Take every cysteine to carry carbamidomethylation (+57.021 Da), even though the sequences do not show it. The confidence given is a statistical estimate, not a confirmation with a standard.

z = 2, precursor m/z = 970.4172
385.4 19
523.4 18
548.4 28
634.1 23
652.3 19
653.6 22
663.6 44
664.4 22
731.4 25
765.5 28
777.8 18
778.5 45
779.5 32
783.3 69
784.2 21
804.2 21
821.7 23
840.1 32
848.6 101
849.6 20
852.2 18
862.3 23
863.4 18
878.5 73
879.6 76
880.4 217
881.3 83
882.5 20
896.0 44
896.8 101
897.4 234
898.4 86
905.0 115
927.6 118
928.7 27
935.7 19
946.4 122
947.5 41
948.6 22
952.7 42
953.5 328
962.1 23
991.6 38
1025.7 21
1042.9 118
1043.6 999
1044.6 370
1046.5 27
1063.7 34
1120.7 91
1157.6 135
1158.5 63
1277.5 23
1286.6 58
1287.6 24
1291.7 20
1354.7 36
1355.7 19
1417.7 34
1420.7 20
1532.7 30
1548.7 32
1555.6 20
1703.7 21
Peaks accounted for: 385.4 is y3 +FGR(+6.02); 548.4 is y4 +Y; 663.6 is y5 +D; 778.5 is y6 +D; 946.4 is y8 +PA; 1043.6 is y9 +P; 1157.6 is y10 +N; 1286.6 is y11 +E; 1417.7 is y12 +M; 1532.7 is y13 +D; 848.6 is y14^2 +Y; 905.0 is y15^2 +L; 783.3 is b6; 897.4 is b7 +N; 1277.5 is b11; 1555.6 is b13 +DY; 1025.7 is y9-H2O; 765.5 is b6-H2O; 879.6 is b7-H2O; 880.4 is b7-NH3; 664.4 is y5 iso1; 784.2 is b6 iso1; 881.3 is b7-NH3 iso1; 898.4 is b7 iso1; 947.5 is y8 iso1; 1044.6 is y9 iso1; 1158.5 is y10 iso1; 1287.6 is y11 iso1
Candidate: MLYDMENPPADDYFGR(+6.02) 99%
Chemical formula: C79[13C]6H120N20O28S2
Calculated mass: 1938.8224 Da
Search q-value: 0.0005
From protein: Lipoma-preferred partner homolog (Lpp, Q8BFW7)
Precursor neutral mass: 1938.820 Da
Order taken from the database: P9-A10, F14-R16

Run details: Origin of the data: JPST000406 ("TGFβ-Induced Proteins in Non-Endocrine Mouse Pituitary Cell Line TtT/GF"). The sample derives from Mus musculus. The study asks which proteins are induced by TGFβ in the mouse pituitary cell line TtT/GF, which has folliculostellate and pericyte-like properties. SILAC was used: vehicle-treated cells in light medium were mixed with heavy-labelled cells treated with TGFβ or with the TGFβ receptor I inhibitor SB431542, in three experiments, with fractionated samples measured twice. The sample: strain: TtT/GF; material: cultured cells; silac mix: vehicle (light) and SB431542 TGFβ receptor I inhibitor (heavy); fraction: fraction 2. The proteins had been digested by trypsin. Spectra were acquired on LTQ Orbitrap. The fragment scans are low resolution (about ±0.5 m/z).